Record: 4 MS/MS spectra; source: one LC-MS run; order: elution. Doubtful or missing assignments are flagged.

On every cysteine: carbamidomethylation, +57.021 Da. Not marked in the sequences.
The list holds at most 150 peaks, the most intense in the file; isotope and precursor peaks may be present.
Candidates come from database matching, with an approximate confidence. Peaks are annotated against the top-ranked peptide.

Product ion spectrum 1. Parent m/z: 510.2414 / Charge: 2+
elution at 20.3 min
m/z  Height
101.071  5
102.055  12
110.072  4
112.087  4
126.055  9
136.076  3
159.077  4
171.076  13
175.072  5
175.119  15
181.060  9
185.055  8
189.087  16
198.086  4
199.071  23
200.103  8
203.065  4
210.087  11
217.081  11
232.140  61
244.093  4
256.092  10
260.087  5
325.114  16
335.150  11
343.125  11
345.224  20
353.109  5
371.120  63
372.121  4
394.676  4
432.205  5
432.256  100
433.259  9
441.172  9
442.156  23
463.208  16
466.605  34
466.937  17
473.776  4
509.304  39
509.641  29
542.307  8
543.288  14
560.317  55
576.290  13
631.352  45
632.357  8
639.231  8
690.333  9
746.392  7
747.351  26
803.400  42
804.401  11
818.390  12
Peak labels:
- 432.26: y4
- 371.12: b4-H2O
- 232.14: y2
- 560.32: y5
- 631.35: y6
- 803.40: y8
- 442.16: b5-H2O
- 199.07: b2-H2O
- 345.22: y3
- 189.09: a2
- 175.12: y1
- 543.29: y5-NH3
- 102.06: a1
- 217.08: b2
- 804.40: y8 iso1
- 256.09: b3-H2O
- 433.26: y4 iso1
- 200.10: int. AQ
- 632.36: y6 iso1
- 542.31: y5-H2O
- 101.07: immonium Q
- 260.09: int. SGD
- 244.09: int. GDA
- 372.12: b4-H2O iso1
- 112.09: immonium R-NH3
Candidate: ESGDAQSIGR [99%]
Mods: none
Chemical formula: C39H66N14O18
Calculated mass: 1018.4680 Da
Precursor mass error: +0.3 ppm

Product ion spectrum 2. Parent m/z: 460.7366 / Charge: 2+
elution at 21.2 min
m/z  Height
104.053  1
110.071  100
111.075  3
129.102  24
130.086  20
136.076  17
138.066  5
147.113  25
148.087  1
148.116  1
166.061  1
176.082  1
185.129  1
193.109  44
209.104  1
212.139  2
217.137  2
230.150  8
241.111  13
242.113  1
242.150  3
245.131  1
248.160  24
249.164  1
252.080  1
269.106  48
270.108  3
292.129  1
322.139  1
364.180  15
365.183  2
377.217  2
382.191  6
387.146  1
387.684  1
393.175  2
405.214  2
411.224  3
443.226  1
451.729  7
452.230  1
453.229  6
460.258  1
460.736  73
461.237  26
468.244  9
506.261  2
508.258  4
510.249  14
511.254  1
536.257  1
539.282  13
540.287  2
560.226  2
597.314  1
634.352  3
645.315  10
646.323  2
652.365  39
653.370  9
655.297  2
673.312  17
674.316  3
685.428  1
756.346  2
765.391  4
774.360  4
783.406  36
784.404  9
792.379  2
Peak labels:
- 110.07: immonium H
- 460.74: precursor++
- 269.11: b2
- 652.37: y6
- 783.41: y7
- 461.24: precursor++ iso1
- 147.11: y1
- 129.10: y1-H2O
- 248.16: y2
- 130.09: y1-NH3
- 673.31: b6
- 136.08: immonium Y
- 364.18: b3-H2O
- 510.25: b5
- 241.11: a2
- 539.28: y5
- 645.32: a6
- 653.37: y6 iso1
- 784.40: y7 iso1
- 468.24: y4
- 230.15: y2-H2O
- 451.73: precursor-H2O++
- 382.19: b3
- 453.23: b4
- 774.36: b7
- 765.39: y7-H2O
- 674.32: b6 iso1
- 270.11: b2 iso1
- 111.08: immonium H iso1
- 411.22: y3
- 242.15: int. LAG
- 634.35: y6-H2O
- 756.35: b7-H2O
- 655.30: b6-H2O
- 393.18: int. AGYT
- 646.32: a6 iso1
- 217.14: int. ML-CO
- 405.21: int. LAGY
- 365.18: b3-H2O iso1
- 540.29: y5 iso1
- 511.25: b5 iso1
- 245.13: int. ML
- 249.16: y2 iso1
- 292.13: int. AGY
- 452.23: precursor-H2O++ iso1
- 387.68: b7++
- 185.13: int. LA
- 322.14: int. GYT
- 242.11: a2 iso1
- 148.12: y1 iso1
- 104.05: immonium M
Candidate: HMLAGYTK [99%]
Mods: none
Chemical formula: C41H65N11O11S
Calculated mass: 919.4586 Da
Precursor mass error: +0.1 ppm

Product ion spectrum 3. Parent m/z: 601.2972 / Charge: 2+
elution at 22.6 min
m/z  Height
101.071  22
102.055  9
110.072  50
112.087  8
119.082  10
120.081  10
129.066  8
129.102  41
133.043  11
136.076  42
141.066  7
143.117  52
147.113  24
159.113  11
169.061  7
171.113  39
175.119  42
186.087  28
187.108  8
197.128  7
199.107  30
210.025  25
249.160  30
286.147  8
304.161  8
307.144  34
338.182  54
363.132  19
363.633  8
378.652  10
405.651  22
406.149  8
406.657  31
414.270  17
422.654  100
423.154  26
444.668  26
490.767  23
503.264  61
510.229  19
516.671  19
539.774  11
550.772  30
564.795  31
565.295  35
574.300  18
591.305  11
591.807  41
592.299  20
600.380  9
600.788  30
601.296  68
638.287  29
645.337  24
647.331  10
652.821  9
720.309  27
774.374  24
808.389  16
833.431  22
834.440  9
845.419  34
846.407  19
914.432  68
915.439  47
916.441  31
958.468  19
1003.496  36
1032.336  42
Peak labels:
- 601.30: precursor++
- 503.26: y4
- 129.10: y1-H2O
- 171.11: a2
- 1003.50: y10
- 845.42: y8
- 307.14: y2
- 550.77: y11++
- 199.11: b2
- 147.11: y1
- 774.37: y7
- 645.34: y6
- 592.30: precursor-H2O++
- 574.30: y5
- 133.04: immonium C(cam)
- 102.06: immonium E
Candidate: TPSAAEAAPVCK [99%]
Mods: only the fixed ones
Chemical formula: C50H84N14O18S
Calculated mass: 1200.5809 Da
Precursor mass error: -0.9 ppm

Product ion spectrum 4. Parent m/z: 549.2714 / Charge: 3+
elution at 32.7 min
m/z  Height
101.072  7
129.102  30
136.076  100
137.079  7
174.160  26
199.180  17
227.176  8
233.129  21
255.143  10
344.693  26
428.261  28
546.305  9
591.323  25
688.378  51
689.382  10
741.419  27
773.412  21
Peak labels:
- 136.08: immonium Y
- 688.38: y6
- 428.26: y4
- 344.69: y6++
- 591.32: y5
- 255.14: y2-NH3
- 689.38: y6 iso1
- 137.08: immonium Y iso1
- 101.07: a1
Candidate: QAYPYTAYPYGVPR [60%]

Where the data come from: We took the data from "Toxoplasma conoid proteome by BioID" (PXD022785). Organism(s): Toxoplasma gondii RH. About 2 billion tachyzoites given 150 µM biotin for 24 h, lysed in RIPA, streptavidin magnetic bead enrichment, on-bead trypsin digestion, C18 desalting; nano-UPLC C18 30-min gradient, Q Exactive DDA top-20 HCD, positive mode. Sample conditions: strain: RH Δku80 TATi; material: tachyzoites; treatment: biotin; dose: 150 µM; time: 24 h; medium: ED1 medium in human foreskin fibroblasts; extract: streptavidin pulldown. Digestion: trypsin. Instrument of acquisition: Q Exactive.